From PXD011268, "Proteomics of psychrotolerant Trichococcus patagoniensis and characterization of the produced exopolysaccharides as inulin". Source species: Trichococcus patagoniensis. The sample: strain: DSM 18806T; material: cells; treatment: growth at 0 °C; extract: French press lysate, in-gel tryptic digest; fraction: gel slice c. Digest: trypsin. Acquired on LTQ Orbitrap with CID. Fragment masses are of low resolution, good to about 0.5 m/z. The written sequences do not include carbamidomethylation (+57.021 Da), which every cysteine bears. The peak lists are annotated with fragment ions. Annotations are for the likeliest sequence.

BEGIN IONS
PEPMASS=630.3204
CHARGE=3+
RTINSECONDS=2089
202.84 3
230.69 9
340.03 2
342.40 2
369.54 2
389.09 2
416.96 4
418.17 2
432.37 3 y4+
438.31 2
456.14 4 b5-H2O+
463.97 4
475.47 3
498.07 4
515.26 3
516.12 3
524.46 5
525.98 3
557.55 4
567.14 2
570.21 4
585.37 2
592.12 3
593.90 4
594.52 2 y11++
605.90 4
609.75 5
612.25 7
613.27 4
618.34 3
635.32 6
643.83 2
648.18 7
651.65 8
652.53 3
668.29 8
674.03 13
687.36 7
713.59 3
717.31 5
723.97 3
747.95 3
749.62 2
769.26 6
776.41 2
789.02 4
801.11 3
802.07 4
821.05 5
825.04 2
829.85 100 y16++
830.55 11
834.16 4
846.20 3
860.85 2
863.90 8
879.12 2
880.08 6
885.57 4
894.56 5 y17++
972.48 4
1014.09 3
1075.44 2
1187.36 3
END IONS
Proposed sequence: TEGDAIDLSHALAYTSPK
Estimated probability: 0.90
Modifications: none
Formula: C82H129N21O30
Calculated monoisotopic mass: 1887.9214 Da
Mass error: +9.5 ppm
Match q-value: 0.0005
Source protein: L-lactate dehydrogenase (ldh, A0A2T5IPC0)
Residues: 47-64
Protein's organism: Trichococcus patagoniensis
Precursor neutral mass: 1887.939 Da